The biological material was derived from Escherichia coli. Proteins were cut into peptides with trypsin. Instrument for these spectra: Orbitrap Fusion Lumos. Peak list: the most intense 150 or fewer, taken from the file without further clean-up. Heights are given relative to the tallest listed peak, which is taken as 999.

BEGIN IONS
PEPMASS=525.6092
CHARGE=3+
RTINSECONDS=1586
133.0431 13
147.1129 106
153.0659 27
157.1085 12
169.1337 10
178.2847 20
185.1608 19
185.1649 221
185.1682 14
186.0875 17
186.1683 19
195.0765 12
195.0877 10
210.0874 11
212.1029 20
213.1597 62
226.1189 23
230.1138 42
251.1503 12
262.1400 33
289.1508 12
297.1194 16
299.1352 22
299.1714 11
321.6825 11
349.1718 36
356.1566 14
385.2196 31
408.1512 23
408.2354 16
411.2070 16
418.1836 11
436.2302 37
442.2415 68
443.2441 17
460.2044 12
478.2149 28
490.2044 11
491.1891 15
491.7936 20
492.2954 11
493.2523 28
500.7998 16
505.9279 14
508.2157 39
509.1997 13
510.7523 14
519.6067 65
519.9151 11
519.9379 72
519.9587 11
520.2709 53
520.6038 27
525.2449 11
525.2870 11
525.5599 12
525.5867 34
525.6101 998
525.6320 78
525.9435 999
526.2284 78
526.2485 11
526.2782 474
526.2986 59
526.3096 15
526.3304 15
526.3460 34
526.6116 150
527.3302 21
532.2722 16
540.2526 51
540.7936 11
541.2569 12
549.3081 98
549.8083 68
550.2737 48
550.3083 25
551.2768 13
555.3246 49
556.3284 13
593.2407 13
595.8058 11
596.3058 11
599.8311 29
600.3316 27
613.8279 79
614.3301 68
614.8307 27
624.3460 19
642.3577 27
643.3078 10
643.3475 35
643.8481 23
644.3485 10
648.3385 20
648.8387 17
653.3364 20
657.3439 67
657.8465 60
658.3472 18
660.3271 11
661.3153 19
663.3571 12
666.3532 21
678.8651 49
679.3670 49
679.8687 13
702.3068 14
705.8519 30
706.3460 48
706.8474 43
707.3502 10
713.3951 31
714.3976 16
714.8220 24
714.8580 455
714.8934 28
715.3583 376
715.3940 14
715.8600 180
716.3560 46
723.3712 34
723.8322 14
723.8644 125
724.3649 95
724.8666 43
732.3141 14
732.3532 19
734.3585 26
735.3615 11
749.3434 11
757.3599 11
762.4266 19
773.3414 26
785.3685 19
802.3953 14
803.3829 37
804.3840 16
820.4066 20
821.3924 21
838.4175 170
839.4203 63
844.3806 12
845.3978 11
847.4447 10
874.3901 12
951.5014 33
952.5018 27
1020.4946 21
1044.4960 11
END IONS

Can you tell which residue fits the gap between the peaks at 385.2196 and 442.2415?
The residue matching the gap of 57.0219 is glycine (G), residue mass 57.0215.

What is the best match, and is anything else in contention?
RVEGISALRDESDK
Certainty: firm

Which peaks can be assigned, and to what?
525.94 precursor^3 M+1, 525.61 precursor^3, 526.28 precursor^3 M+2, 714.86 b13^2, 715.36 b13^2 M+1, 715.86 b13^2 M+2, 147.11 y1, 549.31 b10^2, 613.83 b11^2, 519.94 precursor-NH3^3, 549.81 b10^2 M+1, 442.24 b4, 614.33 b11^2 M+1, 657.34 b12^2, 519.61 precursor-H2O^3, 657.85 b12^2 M+1, 520.27 precursor-NH3^3 M+1, 555.32 b5, 706.35 b13-NH3^2, 716.36 b13^2 M+3, 706.85 b13-NH3^2 M+1, 349.17 y3, 262.14 y2, 713.40 b7, 385.22 b3, 705.85 b13-H2O^2, 478.21 y4, 614.83 b11^2 M+2, 520.60 precursor-NH3^3 M+2, 642.36 b6, 550.31 b10^2 M+2, 1020.49 y9, 527.33 a5, 648.34 b12-H2O^2, 491.79 b9^2, 624.35 b6-H2O, 658.35 b12^2 M+2, 443.24 b4 M+1, 648.84 b12-H2O^2 M+1, 714.40 b7 M+1, 732.31 y6-NH3, 510.75 y9^2, 556.33 b5 M+1, 593.24 y5, 460.20 y4-H2O, 660.33 y12^2, 596.31 y11^2 M+1, 595.81 y11^2, 749.34 y6, 492.30 b9^2 M+1, 845.40 y7-NH3, 540.79 b10-NH3^2, 321.68 b6^2, 707.35 b13-NH3^2 M+2

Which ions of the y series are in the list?
y1, y2, y3, y4, y5, y6, y9, y11 and y12.

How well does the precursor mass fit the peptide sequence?
A theoretical m/z of 525.6093 puts the error at -0.1 ppm.

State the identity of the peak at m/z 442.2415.
Identity of m/z 442.2415: b4 - the first 4 residues (RVEG), charge 1+.